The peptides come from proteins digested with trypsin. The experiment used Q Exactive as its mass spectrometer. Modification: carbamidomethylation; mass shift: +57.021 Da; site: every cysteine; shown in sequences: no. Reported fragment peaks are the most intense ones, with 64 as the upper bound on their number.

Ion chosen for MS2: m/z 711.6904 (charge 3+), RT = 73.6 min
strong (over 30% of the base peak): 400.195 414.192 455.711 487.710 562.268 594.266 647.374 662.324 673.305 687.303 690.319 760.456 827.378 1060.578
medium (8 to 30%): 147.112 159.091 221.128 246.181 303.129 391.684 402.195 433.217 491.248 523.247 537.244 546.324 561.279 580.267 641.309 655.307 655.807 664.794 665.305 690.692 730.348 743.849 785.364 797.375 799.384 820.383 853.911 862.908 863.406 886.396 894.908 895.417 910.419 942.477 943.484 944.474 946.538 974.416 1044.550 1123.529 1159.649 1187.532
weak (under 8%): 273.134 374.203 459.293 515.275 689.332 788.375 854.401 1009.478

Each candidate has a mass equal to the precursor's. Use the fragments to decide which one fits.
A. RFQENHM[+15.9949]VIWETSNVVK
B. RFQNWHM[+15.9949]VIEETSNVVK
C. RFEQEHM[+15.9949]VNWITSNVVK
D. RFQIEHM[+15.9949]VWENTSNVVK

C, which is RFEQEHM[+15.9949]VNWITSNVVK. In terms of matched b and y ions, the counts are 8 for A, 7 for B, 22 for C and 8 for D.

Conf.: very strong, 99%
Assigned peaks: {"y1": 147.112, "imm(W)": 159.091, "y2": 246.181, "int(TSN)": 303.129, "int(VNW)": 400.195, "int(TSNV)": 402.195, "b6(2+)": 414.192, "b3": 433.217, "y4": 459.293, "b7(2+)": 487.710, "b8(2+)": 537.244, "y5": 546.324, "b4": 561.279, "b9(2+)": 594.266, "y6": 647.374, "a5": 662.324, "b10(2+)": 687.303, "b5": 690.319, "b11(2+)": 743.849, "y7": 760.456, "b12-H2O(2+)": 785.364, "a6": 799.384, "b6": 827.378, "b14-NH3(2+)": 886.396, "b14(2+)": 894.908, "b14(2+) M+1": 895.417, "b7-CH4SO": 910.419, "y8": 946.538, "b7": 974.416, "b8-CH4SO": 1009.478, "y9": 1060.578, "b9-CH4SO": 1123.529, "y10": 1159.649, "b9": 1187.532}